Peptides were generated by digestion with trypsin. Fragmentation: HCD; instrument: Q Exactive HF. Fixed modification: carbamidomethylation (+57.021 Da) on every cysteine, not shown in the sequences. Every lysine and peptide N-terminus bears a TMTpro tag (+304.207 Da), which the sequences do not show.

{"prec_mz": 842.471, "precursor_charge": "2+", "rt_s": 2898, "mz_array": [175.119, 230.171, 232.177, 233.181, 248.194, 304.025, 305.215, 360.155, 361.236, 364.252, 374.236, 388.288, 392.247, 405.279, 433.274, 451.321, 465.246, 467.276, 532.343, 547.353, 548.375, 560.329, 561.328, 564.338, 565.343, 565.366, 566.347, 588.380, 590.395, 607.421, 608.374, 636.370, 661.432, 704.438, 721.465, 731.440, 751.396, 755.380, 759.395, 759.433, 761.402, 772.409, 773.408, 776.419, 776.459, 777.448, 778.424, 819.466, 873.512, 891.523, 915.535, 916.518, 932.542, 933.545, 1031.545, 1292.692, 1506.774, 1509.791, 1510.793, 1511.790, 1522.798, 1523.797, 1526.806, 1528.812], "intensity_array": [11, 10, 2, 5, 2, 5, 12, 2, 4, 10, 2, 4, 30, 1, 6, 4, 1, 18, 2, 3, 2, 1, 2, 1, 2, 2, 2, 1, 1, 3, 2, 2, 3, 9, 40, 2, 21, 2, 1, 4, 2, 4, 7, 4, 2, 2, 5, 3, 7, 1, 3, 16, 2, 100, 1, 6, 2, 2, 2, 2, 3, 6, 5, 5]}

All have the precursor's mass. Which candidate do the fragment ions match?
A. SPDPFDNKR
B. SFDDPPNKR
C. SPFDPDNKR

SPFDPDNKR, candidate C. Matched fragment ions of the b and y series: 6 for A, 6 for B and 9 for C.

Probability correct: 99%
Labelled peaks:
y1 175.119
cleaved tag 305.215
internal-PFD 360.155
a1 364.252
b1 392.247
y5++ 467.276
internal-NK 547.353
y2-NH3 590.395
y2 607.421
a3 608.374
b3 636.370
y3-NH3 704.438
y3 721.465
b4 751.396
internal-PDNK 759.433
y4-NH3 819.466
y5-H2O 915.535
y5-NH3 916.518
y5 933.545
y6-NH3 1031.545
y8 1292.692